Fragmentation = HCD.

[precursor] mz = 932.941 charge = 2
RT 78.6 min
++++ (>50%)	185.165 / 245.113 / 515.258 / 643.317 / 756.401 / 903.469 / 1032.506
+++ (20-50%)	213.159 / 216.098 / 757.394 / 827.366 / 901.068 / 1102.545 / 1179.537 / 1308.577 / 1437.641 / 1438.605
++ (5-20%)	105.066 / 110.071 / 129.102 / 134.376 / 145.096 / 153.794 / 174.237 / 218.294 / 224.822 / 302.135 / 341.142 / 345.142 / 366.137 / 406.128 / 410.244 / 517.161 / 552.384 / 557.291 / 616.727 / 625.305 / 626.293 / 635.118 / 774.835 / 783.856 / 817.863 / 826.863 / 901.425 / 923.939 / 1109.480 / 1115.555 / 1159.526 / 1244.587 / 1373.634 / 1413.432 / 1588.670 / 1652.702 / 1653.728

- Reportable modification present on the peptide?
  Yes. What should be reported: oxidation on M7.

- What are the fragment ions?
  - 245.11: y(2)
- 302.14: y(3)
- 515.26: y(5)
- 643.32: y(6)
- 756.40: y(7)
- 903.47: y(8)
- 1032.51: y(9)
- 1179.54: y(10)
- 1308.58: y(11)
- 1437.64: y(12)
- 1652.70: y(14)
- 826.86: y(14)++
- 213.16: b(2)
- 557.29: b(5)
- 1109.48: b(9)
- 341.14: y(4)-H2O
- 625.31: y(6)-H2O
- 626.29: y(6)-NH3
- 1244.59: y(11)-CH4SO
- 1373.63: y(12)-CH4SO
- 774.84: y(13)-NH3++
- 817.86: y(14)-H2O++
- 410.24: b(4)-H2O
- 185.17: a(2)
- 923.94: precursor-H2O++
- 216.10: internal-SQ
- 345.14: internal-SQE
- 406.13: internal-EEM(ox)
- 827.37: y(14)++ isotope

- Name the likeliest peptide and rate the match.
  LVSQEEM(ox)EFIQRGGPE
How sure: near certain, 98%

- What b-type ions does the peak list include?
  b2, b5 and b9.

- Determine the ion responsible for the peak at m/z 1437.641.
  The signal at m/z 1437.641 corresponds to y(12), namely the last 12 residues (EEMEFIQRGGPE), charge 1+.

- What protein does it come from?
  Alpha-ketoglutarate dehydrogenase component 4 (KGD4, P82909), residues 88 to 103.